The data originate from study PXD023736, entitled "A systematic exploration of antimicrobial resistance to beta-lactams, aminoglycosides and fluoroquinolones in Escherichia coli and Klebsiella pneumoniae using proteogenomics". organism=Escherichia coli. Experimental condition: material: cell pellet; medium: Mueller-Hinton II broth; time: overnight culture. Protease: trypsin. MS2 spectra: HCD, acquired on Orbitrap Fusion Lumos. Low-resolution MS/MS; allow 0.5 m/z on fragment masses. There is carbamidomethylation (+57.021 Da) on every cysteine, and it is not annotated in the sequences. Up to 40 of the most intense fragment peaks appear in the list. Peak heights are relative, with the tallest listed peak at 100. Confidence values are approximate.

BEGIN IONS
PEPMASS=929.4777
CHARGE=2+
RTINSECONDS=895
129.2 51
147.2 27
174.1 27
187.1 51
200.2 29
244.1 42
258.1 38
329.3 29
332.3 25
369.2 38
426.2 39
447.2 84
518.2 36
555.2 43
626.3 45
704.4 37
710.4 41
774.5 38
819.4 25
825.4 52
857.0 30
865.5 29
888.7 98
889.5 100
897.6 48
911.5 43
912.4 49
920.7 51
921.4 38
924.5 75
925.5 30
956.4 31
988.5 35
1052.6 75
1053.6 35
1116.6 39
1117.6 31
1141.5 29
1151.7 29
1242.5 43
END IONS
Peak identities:
m/z 147.2: y1
m/z 774.5: y6
m/z 889.5: y7
m/z 988.5: y8
m/z 1116.6: y9
m/z 865.5: y16++
m/z 200.2: b2
m/z 129.2: y1-H2O
m/z 369.2: b4-NH3
m/z 426.2: b5-NH3
m/z 555.2: b6-NH3
m/z 626.3: b7-NH3
m/z 920.7: precursor-H2O++
m/z 1117.6: y9 13C
Best hit: QAGEGEAVKVDLNRPM[Oxidation]K
Match confidence: fairly confident, 90%
Not ruled out: none close
Elemental formula: C77H132N24O27S
Share of listed intensity explained: 34%
Backbone bonds with an ion: 7 of 16
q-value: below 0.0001
Protein's organism: Escherichia coli
Precursor neutral mass: 1856.941 Da